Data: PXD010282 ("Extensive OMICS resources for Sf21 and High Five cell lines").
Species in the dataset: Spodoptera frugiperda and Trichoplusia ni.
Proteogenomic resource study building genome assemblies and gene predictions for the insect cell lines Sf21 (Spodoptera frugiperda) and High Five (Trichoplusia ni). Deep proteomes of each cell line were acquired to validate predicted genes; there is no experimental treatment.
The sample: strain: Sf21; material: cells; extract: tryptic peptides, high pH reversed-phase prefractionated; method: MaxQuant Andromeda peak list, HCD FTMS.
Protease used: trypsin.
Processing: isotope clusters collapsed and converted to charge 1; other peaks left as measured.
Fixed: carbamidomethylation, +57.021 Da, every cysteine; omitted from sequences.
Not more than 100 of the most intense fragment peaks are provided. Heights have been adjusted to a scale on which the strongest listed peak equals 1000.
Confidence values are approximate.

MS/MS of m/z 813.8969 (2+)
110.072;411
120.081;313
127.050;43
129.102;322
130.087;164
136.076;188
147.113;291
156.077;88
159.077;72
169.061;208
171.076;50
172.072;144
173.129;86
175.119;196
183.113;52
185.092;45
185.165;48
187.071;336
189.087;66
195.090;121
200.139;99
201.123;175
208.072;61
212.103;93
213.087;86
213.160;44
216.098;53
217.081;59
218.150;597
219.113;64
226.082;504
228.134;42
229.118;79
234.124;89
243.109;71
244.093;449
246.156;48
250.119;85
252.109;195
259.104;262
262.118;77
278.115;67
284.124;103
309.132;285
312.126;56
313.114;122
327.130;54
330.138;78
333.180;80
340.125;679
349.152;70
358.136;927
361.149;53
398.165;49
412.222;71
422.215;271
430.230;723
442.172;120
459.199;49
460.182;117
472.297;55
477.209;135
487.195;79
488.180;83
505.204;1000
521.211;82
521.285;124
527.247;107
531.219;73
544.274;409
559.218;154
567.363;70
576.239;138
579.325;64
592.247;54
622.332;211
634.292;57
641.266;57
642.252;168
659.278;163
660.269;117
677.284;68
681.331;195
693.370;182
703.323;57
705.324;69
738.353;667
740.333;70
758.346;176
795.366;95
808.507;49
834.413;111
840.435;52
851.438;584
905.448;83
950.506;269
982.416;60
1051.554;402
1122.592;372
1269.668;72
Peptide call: [Formyl]-ASGNFATVIGHNPDAK
Match confidence: 85%
Modified residues: formylation on the N-terminus | Molecular formula: C70H107N21O24 | Error: -0.3 ppm | Explained intensity: 79% | Backbone bonds with an ion: 14 of 15 | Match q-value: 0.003 | Protein: Large ribosomal subunit protein uL2 (RpL8, Q95V39) | Precursor neutral mass: 1625.779 Da | Stretches of unproven order: A1-S2
Peak annotations: 505.204 (b5), 358.136 (b4), 430.230 (y4), 340.125 (b4-H2O), 738.353 (y7), 218.150 (y2), 851.438 (y8), 226.082 (b3-H2O), 244.093 (b3), 110.072 (immonium H), 544.274 (y5), 1051.554 (y10), 1122.592 (y11), 187.071 (b2), 129.102 (y1-H2O), 120.081 (immonium F), 147.113 (y1), 309.132 (internal-GHN), 422.215 (internal-IGHN), 950.506 (y9), 259.104 (internal-SGN), 169.061 (b2-H2O), 252.109 (internal-HN), 681.331 (y6), 758.346 (b8-H2O), 201.123 (y2-NH3), 130.087 (y1-NH3), 659.278 (b7-H2O), 559.218 (b6-NH3), 172.072 (internal-GN), 576.239 (b6), 477.209 (a5), 195.090 (internal-GH), 660.269 (b7-NH3), 834.413 (y8-NH3), 527.247 (y5-NH3), 284.124 (internal-PDA), 200.139 (y2-H2O), 212.103 (internal-NP), 234.124 (internal-NF-CO), 213.087 (internal-PD), 488.180 (b5-NH3), 333.180 (y3), 487.195 (b5-H2O), 262.118 (internal-NF), 159.077 (a2), 1269.668 (y12), 412.222 (y4-H2O), 705.324 (b14++), 677.284 (b7), 219.113 (internal-FA), 327.130 (internal-NPD), 216.098 (a3), 398.165 (internal-NPDA), 185.165 (internal-VI-CO), 185.092 (internal-PD-CO), 213.160 (internal-VI)